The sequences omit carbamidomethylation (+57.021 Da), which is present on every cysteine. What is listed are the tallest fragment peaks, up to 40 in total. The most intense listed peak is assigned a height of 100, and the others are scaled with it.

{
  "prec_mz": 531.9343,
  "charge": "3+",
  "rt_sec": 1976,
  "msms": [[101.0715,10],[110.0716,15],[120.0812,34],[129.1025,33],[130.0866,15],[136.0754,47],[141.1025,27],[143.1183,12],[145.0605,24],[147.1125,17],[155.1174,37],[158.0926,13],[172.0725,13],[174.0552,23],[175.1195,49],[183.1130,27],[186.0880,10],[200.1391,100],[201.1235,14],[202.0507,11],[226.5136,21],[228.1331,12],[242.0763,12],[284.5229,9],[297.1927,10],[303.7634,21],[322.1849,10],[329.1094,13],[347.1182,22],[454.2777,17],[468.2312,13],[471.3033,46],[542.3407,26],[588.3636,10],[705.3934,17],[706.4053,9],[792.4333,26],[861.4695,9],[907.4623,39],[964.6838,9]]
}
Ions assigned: a2 200.14, y1 175.12, imm Y 136.08, y4 471.30, y8 907.46, IS-H2O internal 183.11, y7 792.43, y5 542.34, SG internal 145.06, SGSD internal 347.12, y4-NH3 454.28, y6 705.39, IS internal 201.12, y1-NH3 158.09, b2 228.13, PAK internal 297.19
Call: NISGSDIDSYAPAKR (confident)
Modifications: none; Theoretical neutral mass: 1592.7794 Da; Precursor mass error: +1.0 ppm; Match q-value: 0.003; From protein: Flightin (fln, P35554); Protein's organism: Drosophila melanogaster; Residues whose order the peaks leave open: N1-I2, S3-I7, P12-K14

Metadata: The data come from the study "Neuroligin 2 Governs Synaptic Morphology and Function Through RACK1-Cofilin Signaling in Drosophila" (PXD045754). Organism(s): Drosophila melanogaster. Recorded for this sample: extract: affinity pull-down. Proteolysis was carried out with trypsin. Fragment spectra were generated by HCD and measured on Q Exactive.